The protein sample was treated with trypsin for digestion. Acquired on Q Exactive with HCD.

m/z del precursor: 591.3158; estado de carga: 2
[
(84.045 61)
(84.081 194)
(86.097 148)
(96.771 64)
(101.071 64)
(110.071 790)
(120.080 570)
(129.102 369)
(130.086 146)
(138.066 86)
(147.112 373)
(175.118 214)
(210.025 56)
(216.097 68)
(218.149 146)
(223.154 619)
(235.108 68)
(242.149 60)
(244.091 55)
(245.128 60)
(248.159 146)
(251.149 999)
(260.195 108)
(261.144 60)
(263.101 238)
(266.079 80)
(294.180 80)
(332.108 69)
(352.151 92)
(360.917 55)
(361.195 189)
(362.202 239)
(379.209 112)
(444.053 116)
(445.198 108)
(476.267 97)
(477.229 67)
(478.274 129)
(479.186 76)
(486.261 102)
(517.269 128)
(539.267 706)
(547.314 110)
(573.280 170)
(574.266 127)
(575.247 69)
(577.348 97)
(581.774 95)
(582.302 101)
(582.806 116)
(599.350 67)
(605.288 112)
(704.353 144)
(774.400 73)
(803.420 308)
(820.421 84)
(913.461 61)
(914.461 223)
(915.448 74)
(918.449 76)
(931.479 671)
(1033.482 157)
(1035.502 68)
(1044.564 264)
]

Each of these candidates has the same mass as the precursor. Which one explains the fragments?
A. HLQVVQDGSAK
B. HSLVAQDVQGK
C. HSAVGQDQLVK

Option: A; peptide: HLQVVQDGSAK. Matched b and y ions stand at 14 for A, 3 for B and 3 for C.

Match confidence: secure, 99%
Peak labels:
* 84.045 = imm. Q-NH3
* 84.081 = imm. K-NH3
* 86.097 = imm. L/I
* 101.071 = imm. Q
* 110.071 = imm. H
* 129.102 = y1-H2O
* 130.086 = y1-NH3
* 147.112 = y1
* 216.097 = int(GSA)
* 218.149 = y2
* 223.154 = a2
* 242.149 = int(LQ)
* 244.091 = int(QD)
* 251.149 = b2
* 361.195 = b3-H2O
* 362.202 = y4
* 379.209 = b3
* 477.229 = y5
* 478.274 = b4
* 577.348 = b5
* 582.806 = prec-NH3++
* 605.288 = y6
* 704.353 = y7
* 803.420 = y8
* 820.421 = b7
* 913.461 = y9-H2O
* 914.461 = y9-NH3
* 931.479 = y9
* 1044.564 = y10